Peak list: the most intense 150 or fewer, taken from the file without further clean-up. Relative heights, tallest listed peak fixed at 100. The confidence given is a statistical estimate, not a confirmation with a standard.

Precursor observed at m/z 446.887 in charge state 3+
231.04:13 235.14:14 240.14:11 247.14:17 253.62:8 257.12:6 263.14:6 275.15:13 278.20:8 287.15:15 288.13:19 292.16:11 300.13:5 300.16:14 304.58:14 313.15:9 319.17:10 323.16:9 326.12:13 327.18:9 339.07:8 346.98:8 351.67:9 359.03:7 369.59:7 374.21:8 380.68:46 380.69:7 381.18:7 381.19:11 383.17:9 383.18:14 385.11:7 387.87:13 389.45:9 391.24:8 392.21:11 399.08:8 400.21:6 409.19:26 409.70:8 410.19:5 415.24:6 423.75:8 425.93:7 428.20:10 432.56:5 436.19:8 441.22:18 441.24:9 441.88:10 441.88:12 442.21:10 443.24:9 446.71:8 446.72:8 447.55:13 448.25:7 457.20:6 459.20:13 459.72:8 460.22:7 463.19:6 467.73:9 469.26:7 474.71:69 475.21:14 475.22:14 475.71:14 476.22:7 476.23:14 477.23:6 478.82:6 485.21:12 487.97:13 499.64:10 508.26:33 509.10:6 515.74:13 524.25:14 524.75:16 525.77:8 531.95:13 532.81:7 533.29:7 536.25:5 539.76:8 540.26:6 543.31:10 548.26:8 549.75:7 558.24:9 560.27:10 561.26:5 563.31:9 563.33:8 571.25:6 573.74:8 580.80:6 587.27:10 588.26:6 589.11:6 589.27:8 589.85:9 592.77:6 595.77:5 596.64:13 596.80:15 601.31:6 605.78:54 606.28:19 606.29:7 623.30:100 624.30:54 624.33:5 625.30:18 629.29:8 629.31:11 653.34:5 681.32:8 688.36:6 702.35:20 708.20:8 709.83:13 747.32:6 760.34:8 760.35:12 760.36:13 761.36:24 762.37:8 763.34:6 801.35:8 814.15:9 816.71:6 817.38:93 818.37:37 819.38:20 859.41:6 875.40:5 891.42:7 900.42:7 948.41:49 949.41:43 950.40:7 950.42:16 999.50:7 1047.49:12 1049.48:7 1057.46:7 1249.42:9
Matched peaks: 292.16 b2, 374.21 b3-NH3, 380.68 y5++, 381.18 y5++ M+1, 391.24 b3, 409.19 y6++, 441.22 prec-NH3+++, 441.24 internal-HFR, 459.20 y3-NH3, 474.71 y7++, 475.21 y7++ M+1, 475.71 y7++ M+2, 476.23 y3, 477.23 y3 M+1, 515.74 y8-NH3++, 524.25 y8++, 524.75 y8++ M+1, 605.78 y9++, 606.28 y9++ M+1, 623.30 y4, 624.30 y4 M+1, 625.30 y4 M+2, 760.35 y5, 817.38 y6, 948.41 y7, 949.41 y7 M+1, 1047.49 y8
Hits:
  KYVMGHFRWD | 99%
PTMs: none
Elemental formula: C63H87N17O14S
Calculated monoisotopic mass: 1337.6339 Da
Explained intensity: 39%
Taxon: Mus musculus
Neutral mass: 1337.639 Da
Order not fixed by the main ion series: R8-D10

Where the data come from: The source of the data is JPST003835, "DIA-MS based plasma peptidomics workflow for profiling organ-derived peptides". Origin (species): Mus musculus. The sample: material: cerebellum; extract: endogenous peptide extract. A protease was not used on the sample before the peptides were measured. Note that the instrument was timsTOF HT.